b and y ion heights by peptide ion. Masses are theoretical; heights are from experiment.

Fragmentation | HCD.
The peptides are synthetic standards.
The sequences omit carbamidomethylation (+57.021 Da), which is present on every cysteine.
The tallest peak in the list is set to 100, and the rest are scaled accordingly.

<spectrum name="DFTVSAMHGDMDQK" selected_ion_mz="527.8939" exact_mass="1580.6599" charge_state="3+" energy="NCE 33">
<mz_array>147.11 263.10 275.17 347.15 364.15 390.20 415.68 481.20 516.72 521.24 560.23 609.77 636.27 654.26 660.29 693.29 830.35 961.39 1032.42 1119.46 1192.48</mz_array>
<intensity_array>64 82 85 7 23 15 50 19 14 34 98 40 13 2 37 100 97 37 19 72 3</intensity_array>
<ion>"y(1)" "b(2)" "y(2)" "y(6)++" "b(3)" "y(3)" "y(7)++" "y(8)++" "y(9)++" "y(4)" "y(10)++" "y(11)++" "y(5)" "b(12)++" "y(12)++" "y(6)" "y(7)" "y(8)" "y(9)" "y(10)" "b(11)"</ion>
</spectrum>

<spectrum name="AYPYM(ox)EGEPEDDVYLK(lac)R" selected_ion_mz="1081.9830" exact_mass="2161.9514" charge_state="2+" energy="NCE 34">
<mz_array>175.12 332.16 375.24 488.32 603.80 651.38 750.45 865.48 980.50 1206.60 1335.64 1392.66 1521.71 1668.74</mz_array>
<intensity_array>15 4 5 6 4 8 23 15 7 100 11 32 15 6</intensity_array>
<ion>"y(1)" "b(3)" "y(2)" "y(3)" "y(9)++" "y(4)" "y(5)" "y(6)" "y(7)" "y(9)" "y(10)" "y(11)" "y(12)" "y(13)"</ion>
</spectrum>

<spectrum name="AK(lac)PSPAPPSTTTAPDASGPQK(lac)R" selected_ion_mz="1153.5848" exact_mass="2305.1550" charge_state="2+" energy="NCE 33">
<mz_array>175.12 272.16 815.44 841.92 925.97 1018.01 1027.52 1098.55 1199.60 1300.65 1401.70 1488.73 1585.78 1682.83 1850.92</mz_array>
<intensity_array>7 16 16 100 6 12 20 5 5 6 6 5 9 27 6</intensity_array>
<ion>"y(1)" "b(2)" "y(7)" "y(16)++" "y(18)++" "y(20)++" "y(9)" "y(10)" "y(11)" "y(12)" "y(13)" "y(14)" "y(15)" "y(16)" "y(18)"</ion>
</spectrum>

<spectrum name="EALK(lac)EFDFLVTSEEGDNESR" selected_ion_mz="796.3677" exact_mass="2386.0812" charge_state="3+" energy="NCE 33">
<mz_array>175.12 201.09 262.15 505.24 514.29 620.26 643.33 677.28 790.40 806.33 905.43 935.37 1022.40 1052.49 1123.45 1165.58 1222.52</mz_array>
<intensity_array>47 12 25 51 8 14 15 78 8 63 33 48 84 47 100 30 19</intensity_array>
<ion>"y(1)" "b(2)" "y(2)" "y(4)" "b(4)" "y(5)" "b(5)" "y(6)" "b(6)" "y(7)" "b(7)" "y(8)" "y(9)" "b(8)" "y(10)" "b(9)" "y(11)"</ion>
</spectrum>

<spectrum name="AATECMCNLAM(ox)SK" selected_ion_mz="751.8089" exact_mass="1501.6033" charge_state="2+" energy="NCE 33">
<mz_array>143.08 147.11 234.14 244.13 373.17 381.18 452.22 565.30 679.34 1356.51</mz_array>
<intensity_array>57 25 73 50 12 91 100 42 42 4</intensity_array>
<ion>"b(2)" "y(1)" "y(2)" "b(3)" "b(4)" "y(3)" "y(4)" "y(5)" "y(6)" "b(12)"</ion>
</spectrum>

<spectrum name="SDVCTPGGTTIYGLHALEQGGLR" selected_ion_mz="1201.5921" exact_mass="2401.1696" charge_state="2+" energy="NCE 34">
<mz_array>175.12 288.20 302.13 345.22 402.25 530.30 659.35 772.43 843.45 843.47 920.49 980.53 1093.61 1150.63 1313.70 1426.78 1527.83 1839.97</mz_array>
<intensity_array>54 12 28 18 22 31 20 24 36 36 60 46 16 85 97 21 22 100</intensity_array>
<ion>"y(1)" "y(2)" "b(3)" "y(3)" "y(4)" "y(5)" "y(6)" "y(7)" "y(16)++" "y(8)" "y(18)++" "y(9)" "y(10)" "y(11)" "y(12)" "y(13)" "y(14)" "y(18)"</ion>
</spectrum>

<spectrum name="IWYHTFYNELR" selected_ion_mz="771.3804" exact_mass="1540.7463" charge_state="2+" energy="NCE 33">
<mz_array>175.12 288.20 417.25 540.27 600.29 684.32 694.35 841.42 942.47 1079.53</mz_array>
<intensity_array>18 27 2 11 5 1 10 28 76 100</intensity_array>
<ion>"y(1)" "y(2)" "y(3)" "y(8)++" "b(4)" "b(10)++" "y(5)" "y(6)" "y(7)" "y(8)"</ion>
</spectrum>

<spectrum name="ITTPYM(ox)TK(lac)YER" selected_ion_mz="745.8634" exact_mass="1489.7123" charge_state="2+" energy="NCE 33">
<mz_array>175.12 215.14 304.16 384.70 458.22 467.22 539.75 588.27 638.80 658.81 667.34 768.39 824.39 915.42 1078.49 1175.54 1276.59 1377.64</mz_array>
<intensity_array>23 18 10 1 2 23 11 100 26 3 19 53 4 50 38 84 18 6</intensity_array>
<ion>"y(1)" "b(2)" "y(2)" "y(5)++" "y(6)++" "y(3)" "y(7)++" "y(8)++" "y(9)++" "b(10)++" "y(4)" "y(5)" "b(7)" "y(6)" "y(7)" "y(8)" "y(9)" "y(10)"</ion>
</spectrum>

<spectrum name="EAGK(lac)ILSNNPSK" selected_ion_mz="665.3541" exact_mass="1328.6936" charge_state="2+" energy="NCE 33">
<mz_array>147.11 201.09 234.14 258.11 331.20 386.22 445.24 458.22 536.80 559.28 571.31 646.32 684.39 759.40 872.48 1072.60 1129.62 1200.66</mz_array>
<intensity_array>8 6 8 1 46 1 11 18 2 12 4 64 1 100 87 7 14 1</intensity_array>
<ion>"y(1)" "b(2)" "y(2)" "b(3)" "y(3)" "b(7)++" "y(4)" "b(4)" "y(9)++" "y(5)" "b(5)" "y(6)" "b(6)" "y(7)" "y(8)" "y(9)" "y(10)" "y(11)"</ion>
</spectrum>

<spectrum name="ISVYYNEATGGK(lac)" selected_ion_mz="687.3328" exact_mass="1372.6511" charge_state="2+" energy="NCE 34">
<mz_array>201.12 300.19 456.21 463.26 537.74 634.30 748.35 911.41 1074.47 1155.53 1173.54 1260.57</mz_array>
<intensity_array>41 7 2 2 2 21 51 93 100 2 30 38</intensity_array>
<ion>"b(2)" "b(3)" "y(8)++" "b(4)" "y(9)++" "y(6)" "y(7)" "y(8)" "y(9)" "b(11)" "y(10)" "y(11)"</ion>
</spectrum>

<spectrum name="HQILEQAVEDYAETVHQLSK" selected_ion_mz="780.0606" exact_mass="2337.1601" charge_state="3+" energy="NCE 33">
<mz_array>147.11 234.14 266.12 306.68 311.17 347.23 375.20 379.21 406.73 410.72 460.25 471.26 475.29 492.29 506.77 524.77 582.29 588.31 612.35 621.34 711.41 749.39 795.39 812.46 820.43 919.50 923.94 932.45 941.51 980.49 996.48 1012.54 1048.54 1163.57 1175.61 1290.63 1326.63 1397.67 1419.68 1518.74 1589.78 1726.83</mz_array>
<intensity_array>65 22 49 7 11 13 28 30 4 31 12 3 19 30 7 4 4 12 43 37 15 53 7 35 100 31 3 5 40 4 5 47 10 42 20 23 5 7 32 10 5 4</intensity_array>
<ion>"y(1)" "y(2)" "b(2)" "y(5)++" "b(5)++" "y(3)" "b(6)++" "b(3)" "y(7)++" "b(7)++" "b(8)++" "y(8)++" "y(4)" "b(4)" "y(9)++" "b(9)++" "b(10)++" "y(10)++" "y(5)" "b(5)" "y(6)" "b(6)" "y(14)++" "y(7)" "b(7)" "b(8)" "y(16)++" "b(16)++" "y(8)" "y(17)++" "b(17)++" "y(9)" "b(9)" "b(10)" "y(10)" "y(11)" "b(11)" "b(12)" "y(12)" "y(13)" "y(14)" "b(15)"</ion>
</spectrum>

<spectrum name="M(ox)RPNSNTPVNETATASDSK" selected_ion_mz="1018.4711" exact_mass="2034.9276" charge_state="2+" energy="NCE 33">
<mz_array>147.11 234.14 304.14 349.17 436.20 507.24 507.25 608.29 679.31 679.33 780.37 817.36 909.42 1013.48 1023.46 1219.58 1802.80</mz_array>
<intensity_array>25 100 20 32 50 41 41 37 19 19 24 33 11 20 13 20 23</intensity_array>
<ion>"y(1)" "y(2)" "b(2)" "y(3)" "y(4)" "y(5)" "b(9)++" "y(6)" "b(12)++" "y(7)" "y(8)" "b(7)" "y(9)" "b(9)" "y(10)" "y(12)" "b(17)"</ion>
</spectrum>

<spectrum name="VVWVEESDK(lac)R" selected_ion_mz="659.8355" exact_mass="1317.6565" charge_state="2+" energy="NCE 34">
<mz_array>175.12 199.14 375.24 385.22 490.26 577.29 706.34 835.38 934.45 1120.53 1219.60</mz_array>
<intensity_array>30 15 47 17 4 21 29 100 59 61 4</intensity_array>
<ion>"y(1)" "b(2)" "y(2)" "b(3)" "y(3)" "y(4)" "y(5)" "y(6)" "y(7)" "y(8)" "y(9)"</ion>
</spectrum>

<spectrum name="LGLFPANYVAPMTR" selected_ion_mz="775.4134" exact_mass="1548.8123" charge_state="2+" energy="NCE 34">
<mz_array>171.11 175.12 276.17 284.20 431.27 504.26 560.28 575.30 633.82 674.37 718.87 837.43 951.47 1022.51 1119.56 1266.63 1436.74</mz_array>
<intensity_array>7 7 1 23 1 17 9 20 3 18 1 13 17 16 100 8 1</intensity_array>
<ion>"b(2)" "y(1)" "y(2)" "b(3)" "b(4)" "y(4)" "y(10)++" "y(5)" "y(11)++" "y(6)" "y(13)++" "y(7)" "y(8)" "y(9)" "y(10)" "y(11)" "y(13)"</ion>
</spectrum>